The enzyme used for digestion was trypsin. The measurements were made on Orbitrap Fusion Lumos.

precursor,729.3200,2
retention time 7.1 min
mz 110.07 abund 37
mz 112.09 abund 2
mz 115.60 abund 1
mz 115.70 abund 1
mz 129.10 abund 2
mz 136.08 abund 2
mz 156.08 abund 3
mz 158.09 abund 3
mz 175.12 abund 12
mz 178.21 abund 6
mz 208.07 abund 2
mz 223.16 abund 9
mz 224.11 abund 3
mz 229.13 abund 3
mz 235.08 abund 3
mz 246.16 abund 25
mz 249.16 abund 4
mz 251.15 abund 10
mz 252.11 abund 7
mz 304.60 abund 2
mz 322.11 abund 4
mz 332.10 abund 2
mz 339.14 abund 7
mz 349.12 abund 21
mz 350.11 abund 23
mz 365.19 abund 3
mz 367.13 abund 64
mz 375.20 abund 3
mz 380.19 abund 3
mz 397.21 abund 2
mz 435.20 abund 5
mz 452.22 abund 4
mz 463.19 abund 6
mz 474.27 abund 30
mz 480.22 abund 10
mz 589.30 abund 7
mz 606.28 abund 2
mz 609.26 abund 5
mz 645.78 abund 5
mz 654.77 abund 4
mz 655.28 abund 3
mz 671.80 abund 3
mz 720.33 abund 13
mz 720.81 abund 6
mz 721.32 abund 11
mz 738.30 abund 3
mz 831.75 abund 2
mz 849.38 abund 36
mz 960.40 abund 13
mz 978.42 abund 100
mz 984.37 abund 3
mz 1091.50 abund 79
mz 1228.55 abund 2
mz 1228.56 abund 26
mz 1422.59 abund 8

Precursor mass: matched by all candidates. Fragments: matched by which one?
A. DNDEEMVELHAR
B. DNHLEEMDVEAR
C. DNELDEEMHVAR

Option: B; peptide: DNHLEEMDVEAR. b and y ions that find a matching peak: 4 for A, 16 for B and 4 for C.

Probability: 0.99
Identified fragments:
y1 175.12
y2 246.16
y3 375.20
y4 474.27
y5 589.30
y6 720.33
y7 849.38
y8 978.42
y9 1091.50
y10 1228.56
y11++ 671.80
b3 367.13
b4 480.22
b5 609.26
b6 738.30
b8 984.37
y1-NH3 158.09
y2-NH3 229.13
y8-H2O 960.40
b3-H2O 349.12
b3-NH3 350.11
b4-NH3 463.19
a3 339.14
a4 452.22
p-NH3++ 720.81
int HL-CO 223.16
int NH-CO 224.11
int HL 251.15
int NH 252.11
int NHL 365.19
int HLE 380.19
H immonium 110.07
R-NH3 immonium 112.09